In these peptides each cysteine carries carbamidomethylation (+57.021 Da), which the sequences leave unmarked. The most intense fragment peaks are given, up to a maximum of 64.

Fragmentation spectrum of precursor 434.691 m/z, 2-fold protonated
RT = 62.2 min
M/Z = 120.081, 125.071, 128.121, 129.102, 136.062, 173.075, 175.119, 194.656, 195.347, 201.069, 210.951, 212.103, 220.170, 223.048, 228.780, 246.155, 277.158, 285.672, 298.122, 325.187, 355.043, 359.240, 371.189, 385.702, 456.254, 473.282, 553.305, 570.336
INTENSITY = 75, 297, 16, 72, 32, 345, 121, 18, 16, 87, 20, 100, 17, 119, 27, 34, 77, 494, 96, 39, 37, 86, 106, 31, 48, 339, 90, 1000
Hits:
- S[Phospho]MPNLAR: 0.99
Molecular formula: C32H58N11O13PS | Intensity explained: 69% | Cleavages seen: 5 of 6 | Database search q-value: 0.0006 | Source protein: SLAIN motif-containing protein 1 (SLAIN1, Q8ND83) | Location: 403-409 | Protein's organism: Homo sapiens | Precursor neutral mass: 867.367 Da | Stretches of unproven order: S1-M2
Fragment annotation: 570.336 y5+; 285.672 y5++; 473.282 y4+; 175.119 y1+; 212.103 int(PN); 298.122 b3-H3PO4+; 553.305 y5-NH3+; 201.069 b2-H3PO4+; 359.240 y3+; 277.158 y5-NH3++; 456.254 y4-NH3+; 325.187 int(PNL); 246.155 y2+; 385.702 precursor-H3PO4++

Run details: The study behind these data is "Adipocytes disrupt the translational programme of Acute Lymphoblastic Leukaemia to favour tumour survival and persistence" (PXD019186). Sample organism: Homo sapiens. Recorded for this sample: strain: Nalm-6; material: leukaemia cells isolated from co-culture; health: acute lymphoblastic leukaemia; medium: RPMI 1640 with 10% FBS; extract: phosphopeptides (TiO2 enrichment). The proteins had been digested by trypsin. Instrument used: Q Exactive.